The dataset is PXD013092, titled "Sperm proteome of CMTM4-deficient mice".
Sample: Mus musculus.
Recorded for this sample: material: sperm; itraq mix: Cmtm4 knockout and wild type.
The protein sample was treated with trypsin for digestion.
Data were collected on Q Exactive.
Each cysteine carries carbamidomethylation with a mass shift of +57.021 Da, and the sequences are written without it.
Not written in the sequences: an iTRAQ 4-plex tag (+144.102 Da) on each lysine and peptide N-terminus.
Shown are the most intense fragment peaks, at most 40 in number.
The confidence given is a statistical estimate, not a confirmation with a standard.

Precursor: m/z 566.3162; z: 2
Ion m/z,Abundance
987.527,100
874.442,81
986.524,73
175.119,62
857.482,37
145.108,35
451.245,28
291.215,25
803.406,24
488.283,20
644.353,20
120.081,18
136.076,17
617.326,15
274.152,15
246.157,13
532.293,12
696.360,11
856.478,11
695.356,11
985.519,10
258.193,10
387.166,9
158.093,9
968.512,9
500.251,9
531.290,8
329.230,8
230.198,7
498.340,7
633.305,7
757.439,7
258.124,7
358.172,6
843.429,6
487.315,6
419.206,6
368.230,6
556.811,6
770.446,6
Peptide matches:
1) IAWEIAER | 99%
Modifications: only the fixed ones
Theoretical neutral mass: 1130.6206 Da
Precursor error: -2.4 ppm
Matched intensity: 42%
Cleavages seen: 6 of 7
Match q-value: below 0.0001
Order taken from the database: A6-E7
Labelled peaks:
145.108 intact tag
158.093 y1-NH3
175.119 y1
230.198 a1
258.193 b1
329.230 b2
358.172 y3-NH3
387.166 internal AWE
487.315 a3
488.283 y4
500.251 internal AWEI
617.326 y5
644.353 b4
757.439 b5
803.406 y6
874.442 y7